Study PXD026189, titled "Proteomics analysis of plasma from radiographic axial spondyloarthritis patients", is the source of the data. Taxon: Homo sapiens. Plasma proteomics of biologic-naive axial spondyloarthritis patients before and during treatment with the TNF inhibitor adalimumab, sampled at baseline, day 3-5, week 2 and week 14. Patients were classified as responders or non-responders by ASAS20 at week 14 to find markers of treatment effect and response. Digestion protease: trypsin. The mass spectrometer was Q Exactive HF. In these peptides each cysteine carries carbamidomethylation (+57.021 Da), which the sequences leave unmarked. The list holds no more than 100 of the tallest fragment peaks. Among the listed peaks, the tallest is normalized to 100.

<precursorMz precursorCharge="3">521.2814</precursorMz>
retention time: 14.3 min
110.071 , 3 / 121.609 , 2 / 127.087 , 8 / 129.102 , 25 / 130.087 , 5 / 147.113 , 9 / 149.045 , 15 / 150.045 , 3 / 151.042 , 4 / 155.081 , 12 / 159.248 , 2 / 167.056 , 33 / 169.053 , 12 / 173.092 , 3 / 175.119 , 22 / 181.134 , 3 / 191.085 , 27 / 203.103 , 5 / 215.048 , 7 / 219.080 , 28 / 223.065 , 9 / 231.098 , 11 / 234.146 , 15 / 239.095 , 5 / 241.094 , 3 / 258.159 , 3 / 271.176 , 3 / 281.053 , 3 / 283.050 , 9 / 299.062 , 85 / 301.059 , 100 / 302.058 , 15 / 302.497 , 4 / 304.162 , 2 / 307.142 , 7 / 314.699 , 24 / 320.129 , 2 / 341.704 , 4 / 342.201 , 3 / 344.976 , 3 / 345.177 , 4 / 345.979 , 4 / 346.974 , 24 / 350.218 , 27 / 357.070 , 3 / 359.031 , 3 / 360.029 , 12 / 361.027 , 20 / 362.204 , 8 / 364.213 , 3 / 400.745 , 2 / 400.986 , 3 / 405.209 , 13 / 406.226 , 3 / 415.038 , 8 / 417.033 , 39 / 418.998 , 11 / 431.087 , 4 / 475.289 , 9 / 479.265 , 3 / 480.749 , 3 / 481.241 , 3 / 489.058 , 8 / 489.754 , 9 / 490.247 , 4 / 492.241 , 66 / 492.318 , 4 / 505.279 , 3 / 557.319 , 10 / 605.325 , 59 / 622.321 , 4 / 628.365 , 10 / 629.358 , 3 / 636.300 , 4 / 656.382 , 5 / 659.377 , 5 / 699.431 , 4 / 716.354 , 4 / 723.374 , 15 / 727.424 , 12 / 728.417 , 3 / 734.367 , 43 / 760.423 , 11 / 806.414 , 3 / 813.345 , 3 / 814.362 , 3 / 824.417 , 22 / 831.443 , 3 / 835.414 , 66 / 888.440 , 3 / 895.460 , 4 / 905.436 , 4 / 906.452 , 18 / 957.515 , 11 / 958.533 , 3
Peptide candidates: {"TRKGNVATEISTER": 0.99}
Modified residues: none | Formula: C63H112N22O24 | Mass error: +0.2 ppm | Share of listed intensity explained: 30% | Bond coverage: 10 of 13 | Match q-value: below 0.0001 | Protein: Apolipoprotein B-100 (APOB, P04114) | Position in protein: 194-207 | Neutral mass: 1560.822 Da
Fragment annotation:
175.119 y1
258.159 b2
304.162 y2
364.213 b7^2
405.209 y3
406.226 b8-NH3^2
479.265 b9^2
492.241 y4
557.319 b5
605.325 y5
656.382 b6
699.431 a7
716.354 y6-H2O
727.424 b7
734.367 y6
835.414 y7
888.440 y8-H2O
906.452 y8
957.515 b9
Likely interfering peptide: M[+15.9949]ATTM[+15.9949]IQSK (2+), giving y1 147.113, b2 219.080, y2 234.146, b3 320.129, y3 362.204, y4 475.289, y5 622.321, y6 723.374, y7 824.417, y8 895.460